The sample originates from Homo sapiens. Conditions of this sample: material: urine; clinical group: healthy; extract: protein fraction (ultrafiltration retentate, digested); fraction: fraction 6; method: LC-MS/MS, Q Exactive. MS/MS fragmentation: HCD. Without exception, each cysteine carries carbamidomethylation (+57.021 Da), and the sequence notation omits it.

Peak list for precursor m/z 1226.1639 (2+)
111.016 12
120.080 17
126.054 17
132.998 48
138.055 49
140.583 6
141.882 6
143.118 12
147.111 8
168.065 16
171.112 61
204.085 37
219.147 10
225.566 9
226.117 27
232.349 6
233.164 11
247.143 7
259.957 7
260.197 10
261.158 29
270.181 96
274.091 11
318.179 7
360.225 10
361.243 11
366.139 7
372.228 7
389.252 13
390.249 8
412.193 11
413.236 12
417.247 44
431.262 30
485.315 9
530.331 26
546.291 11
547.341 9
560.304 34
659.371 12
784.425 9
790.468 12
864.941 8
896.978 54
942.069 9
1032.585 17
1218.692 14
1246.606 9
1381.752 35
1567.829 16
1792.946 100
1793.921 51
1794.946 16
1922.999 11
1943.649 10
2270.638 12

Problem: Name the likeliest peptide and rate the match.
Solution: AVVFLEPQWYSVLEKDSVTLK
Certainty: very strong

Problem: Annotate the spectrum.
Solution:
  147.111 y1
  260.197 y2
  361.243 y3
  547.341 y5
  790.468 y7
  1032.585 y9
  1218.692 y11
  1381.752 y12
  1567.829 y13
  784.425 y13++
  1792.946 y15
  896.978 y15++
  171.112 b2
  270.181 b3
  417.247 b4
  530.331 b5
  659.371 b6
  143.118 a2
  389.252 a4
  219.147 internal-VF-CO
  226.117 internal-PQ
  233.164 internal-FL-CO
  247.143 internal-VF
  261.158 internal-FL
  360.225 internal-VFL
  412.193 internal-PQW
  120.080 imm(F)

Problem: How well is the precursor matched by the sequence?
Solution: m/z (calc) = 1226.1621; error = +1.4 ppm.

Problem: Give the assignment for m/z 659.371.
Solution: m/z: 659.371 | Ion: b6 | Description: the first 6 residues (AVVFLE), charge 1+

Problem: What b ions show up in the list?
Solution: b2, b3, b4, b5 and b6.